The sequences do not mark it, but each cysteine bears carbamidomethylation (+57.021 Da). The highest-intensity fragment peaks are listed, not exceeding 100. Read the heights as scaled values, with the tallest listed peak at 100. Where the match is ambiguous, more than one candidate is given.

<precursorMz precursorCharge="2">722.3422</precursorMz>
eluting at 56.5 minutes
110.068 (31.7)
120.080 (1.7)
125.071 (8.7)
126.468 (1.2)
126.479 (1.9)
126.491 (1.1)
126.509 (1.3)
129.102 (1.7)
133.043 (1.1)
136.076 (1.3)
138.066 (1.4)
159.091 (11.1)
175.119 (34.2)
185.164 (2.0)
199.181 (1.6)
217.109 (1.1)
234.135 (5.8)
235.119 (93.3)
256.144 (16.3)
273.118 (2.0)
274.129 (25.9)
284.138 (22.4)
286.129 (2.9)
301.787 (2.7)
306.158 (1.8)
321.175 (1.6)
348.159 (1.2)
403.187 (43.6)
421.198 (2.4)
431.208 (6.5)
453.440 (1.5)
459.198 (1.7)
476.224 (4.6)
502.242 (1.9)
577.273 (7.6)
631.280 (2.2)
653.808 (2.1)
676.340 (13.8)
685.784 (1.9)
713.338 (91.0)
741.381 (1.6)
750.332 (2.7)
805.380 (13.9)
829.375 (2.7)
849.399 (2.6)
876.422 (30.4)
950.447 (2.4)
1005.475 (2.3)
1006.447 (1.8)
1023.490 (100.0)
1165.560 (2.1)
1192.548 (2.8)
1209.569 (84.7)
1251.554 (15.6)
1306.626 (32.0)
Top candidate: HPWFAEVTWDR [firm, 99%]
Mods: none
Calculated monoisotopic mass: 1442.6731 Da
Precursor error: -2.3 ppm
Share of listed intensity explained: 85%
Backbone bonds with an ion: 9 of 10
From protein: cAMP-dependent protein kinase (SMACR_07080, A0A8S8ZHK5)
Protein positions: 475-485
Neutral mass: 1442.670 Da
Order not fixed by the main ion series: W9-D10
Peaks accounted for:
  1023.49 y8
  235.12 b2
  713.34 parent-H2O++
  1209.57 y9
  403.19 b3-H2O
  175.12 y1
  1306.63 y10
  876.42 y7
  284.14 PW internal
  256.14 PW-CO internal
  1251.55 b10-H2O
  805.38 y6
  676.34 y5
  159.09 immonium W
  577.27 y4
  431.21 PWF internal
  476.22 y3
  1192.55 y9-NH3
  750.33 b6-H2O
  849.40 b7-H2O
  421.20 b3
  950.45 b8-H2O
  1005.48 y8-H2O
  653.81 y10++
  273.12 y2-NH3
  502.24 PWFA internal
  120.08 immonium F
  459.20 y3-NH3
  217.11 b2-H2O

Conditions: Material from Sordaria macrospora was analysed. Sample details: strain: R19027 (wild type); genotype: wild type; genome: PRJNA391581; material: mycelium; time: 7 days; medium: BMM liquid medium; method: trypsin digestion, pH 8. The digestion used trypsin.